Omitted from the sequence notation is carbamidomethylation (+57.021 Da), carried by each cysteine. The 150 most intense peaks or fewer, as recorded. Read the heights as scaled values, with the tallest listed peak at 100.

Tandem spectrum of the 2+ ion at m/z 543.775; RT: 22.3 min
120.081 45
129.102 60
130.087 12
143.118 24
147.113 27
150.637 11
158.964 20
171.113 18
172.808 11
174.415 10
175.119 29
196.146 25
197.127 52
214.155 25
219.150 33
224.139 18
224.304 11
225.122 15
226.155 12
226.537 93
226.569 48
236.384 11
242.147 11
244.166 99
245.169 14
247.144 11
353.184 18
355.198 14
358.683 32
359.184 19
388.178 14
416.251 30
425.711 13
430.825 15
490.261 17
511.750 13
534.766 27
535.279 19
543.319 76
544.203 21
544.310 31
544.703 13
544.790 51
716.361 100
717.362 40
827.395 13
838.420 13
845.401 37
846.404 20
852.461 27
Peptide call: QLEPEESVR, 95%
Bonds covered: 4 of 8
From protein: NAD-binding protein (FOMPIDRAFT_161484, S8EE36)
Protein positions: 231-239
Residues the ladder does not order: Q1-L2, P4-E5, E6-V8
Peak annotations: {"175.119": "y_1", "490.261": "y_4", "716.361": "y_6", "358.683": "y_6^2", "845.401": "y_7", "242.147": "b_2", "827.395": "y_7-H2O", "224.139": "b_2-H2O", "225.122": "b_2-NH3", "353.184": "b_3-H2O", "214.155": "a_2", "534.766": "precursor-H2O^2", "359.184": "y_6^2 13C", "717.362": "y_6 13C", "846.404": "y_7 13C"}

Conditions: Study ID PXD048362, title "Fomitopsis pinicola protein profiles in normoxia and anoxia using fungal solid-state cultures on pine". Derived from Fomitopsis pinicola. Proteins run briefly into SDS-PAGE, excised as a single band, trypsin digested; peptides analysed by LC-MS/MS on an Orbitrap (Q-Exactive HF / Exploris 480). Protein cleavage by trypsin. Instrument of acquisition: Orbitrap Exploris 480.